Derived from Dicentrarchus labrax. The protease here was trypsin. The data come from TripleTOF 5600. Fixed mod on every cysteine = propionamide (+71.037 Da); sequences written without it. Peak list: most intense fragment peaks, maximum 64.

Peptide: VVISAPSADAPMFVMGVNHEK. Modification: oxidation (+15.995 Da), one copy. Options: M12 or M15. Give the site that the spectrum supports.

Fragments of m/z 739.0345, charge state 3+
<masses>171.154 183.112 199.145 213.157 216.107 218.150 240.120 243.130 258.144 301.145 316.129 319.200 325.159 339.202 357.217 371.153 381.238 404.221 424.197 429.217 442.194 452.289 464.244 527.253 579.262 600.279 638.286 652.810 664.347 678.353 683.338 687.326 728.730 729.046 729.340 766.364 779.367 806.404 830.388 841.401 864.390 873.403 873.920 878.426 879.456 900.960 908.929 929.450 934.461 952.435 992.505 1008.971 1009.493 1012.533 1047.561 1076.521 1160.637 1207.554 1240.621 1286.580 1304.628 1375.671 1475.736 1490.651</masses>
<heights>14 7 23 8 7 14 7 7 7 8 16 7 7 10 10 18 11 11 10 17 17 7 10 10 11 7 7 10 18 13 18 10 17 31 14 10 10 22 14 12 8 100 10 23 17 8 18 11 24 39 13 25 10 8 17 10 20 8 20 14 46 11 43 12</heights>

Fits M15, not M12: y7 at 830.388, y8 at 929.450 and y9 at 1076.521. Localized to M15: VVISAPSADAPMFVM[Oxidation]GVNHEK.

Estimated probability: 0.99
Fragment assignments: [(199.15, "b2"), (258.14, "y2-H2O"), (442.19, "internal PSADA"), (452.29, "b5-H2O"), (527.25, "y4"), (652.81, "y11^2+"), (683.34, "y6"), (830.39, "y7"), (841.40, "y16-CH4SO^2+"), (864.39, "y16-H2O^2+"), (873.40, "y16^2+"), (908.93, "y17^2+"), (929.45, "y8"), (952.44, "y18^2+"), (1008.97, "y19^2+"), (1076.52, "y9"), (1207.55, "y10"), (1240.62, "y11-CH4SO"), (1286.58, "y11-H2O"), (1304.63, "y11"), (1375.67, "y12"), (1490.65, "y13")]